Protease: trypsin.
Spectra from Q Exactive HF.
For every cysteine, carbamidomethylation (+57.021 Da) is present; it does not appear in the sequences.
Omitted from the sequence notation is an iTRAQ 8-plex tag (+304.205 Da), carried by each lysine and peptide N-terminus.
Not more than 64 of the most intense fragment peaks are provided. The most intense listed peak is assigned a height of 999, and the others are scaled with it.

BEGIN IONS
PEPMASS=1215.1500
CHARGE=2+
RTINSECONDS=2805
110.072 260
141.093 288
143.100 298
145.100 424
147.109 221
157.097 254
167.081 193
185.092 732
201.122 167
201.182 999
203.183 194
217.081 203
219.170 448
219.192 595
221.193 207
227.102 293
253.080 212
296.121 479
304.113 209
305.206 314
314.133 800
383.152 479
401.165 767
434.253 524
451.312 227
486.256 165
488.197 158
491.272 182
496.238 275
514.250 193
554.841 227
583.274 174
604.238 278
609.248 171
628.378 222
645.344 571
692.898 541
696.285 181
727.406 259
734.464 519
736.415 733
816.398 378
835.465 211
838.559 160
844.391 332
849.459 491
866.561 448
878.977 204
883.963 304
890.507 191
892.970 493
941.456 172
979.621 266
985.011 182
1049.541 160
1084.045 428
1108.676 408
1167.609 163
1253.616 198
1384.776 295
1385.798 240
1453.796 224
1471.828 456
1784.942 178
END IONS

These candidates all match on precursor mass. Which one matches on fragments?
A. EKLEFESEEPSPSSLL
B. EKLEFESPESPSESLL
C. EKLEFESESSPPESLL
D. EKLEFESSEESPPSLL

Result: B, EKLEFESPESPSESLL.

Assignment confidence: 0.99
Identified fragments: 314.133 int. ESP | 401.165 int. SPES | 645.344 y6 | 434.253 b1 | 892.970 b10^2+ | 849.459 b9^2+ | 296.121 int. ESP-H2O | 1471.828 b7 | 866.561 b2 | 1084.045 b14-H2O^2+ | 1108.676 b4 | 883.963 b10-H2O^2+ | 1384.776 b6 | 979.621 b3 | 1453.796 b7-H2O | 304.113 int. SES | 514.250 int. PSESL | 985.011 b12^2+ | 1784.942 b10 | 838.559 a2 | 1049.541 b13^2+